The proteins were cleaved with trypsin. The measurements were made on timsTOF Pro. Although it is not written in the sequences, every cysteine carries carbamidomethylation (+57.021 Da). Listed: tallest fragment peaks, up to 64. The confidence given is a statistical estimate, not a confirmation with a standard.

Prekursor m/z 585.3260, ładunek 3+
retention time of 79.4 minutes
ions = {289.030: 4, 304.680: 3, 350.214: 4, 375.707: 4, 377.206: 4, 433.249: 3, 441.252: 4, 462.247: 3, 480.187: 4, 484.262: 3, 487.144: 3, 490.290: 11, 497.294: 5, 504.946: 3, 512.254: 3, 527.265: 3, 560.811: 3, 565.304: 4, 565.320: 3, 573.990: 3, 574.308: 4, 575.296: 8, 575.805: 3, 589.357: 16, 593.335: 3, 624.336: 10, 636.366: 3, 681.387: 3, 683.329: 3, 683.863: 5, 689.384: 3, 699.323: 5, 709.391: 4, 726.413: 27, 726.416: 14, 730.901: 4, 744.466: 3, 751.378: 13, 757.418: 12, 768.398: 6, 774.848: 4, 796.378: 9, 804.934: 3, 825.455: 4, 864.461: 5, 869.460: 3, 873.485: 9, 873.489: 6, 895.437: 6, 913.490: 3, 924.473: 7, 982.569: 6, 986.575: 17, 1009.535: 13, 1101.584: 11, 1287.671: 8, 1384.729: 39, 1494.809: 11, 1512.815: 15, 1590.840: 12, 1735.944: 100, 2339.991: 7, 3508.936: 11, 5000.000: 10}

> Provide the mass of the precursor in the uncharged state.
By the relation M = (m/z − 1.00728) × 3, M is 1752.956 Da.

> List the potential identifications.
QLKPWDLFHVLTEK - high

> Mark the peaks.
- b6-18^2, 375.707
- y3, 377.206
- b7^2, 441.252
- y11^3, 462.247
- y4, 490.290
- y12^3, 504.946
- PWDL internal, 512.254
- KPWD internal, 527.265
- b9-18^2, 574.308
- y5, 589.357
- b10-17^2, 624.336
- y11-18^2, 683.863
- b11^2, 689.384
- y6-17, 709.391
- y6, 726.416
- b12-18^2, 730.901
- b6-17, 751.378
- b6, 768.398
- PWDLFH internal, 796.378
- y13-17^2, 804.934
- b7-17, 864.461
- y7, 873.485
- y8, 986.575
- y9, 1101.584
- y10, 1287.671
- y11, 1384.729
- y12-18, 1494.809
- y12, 1512.815
- b13-17, 1590.840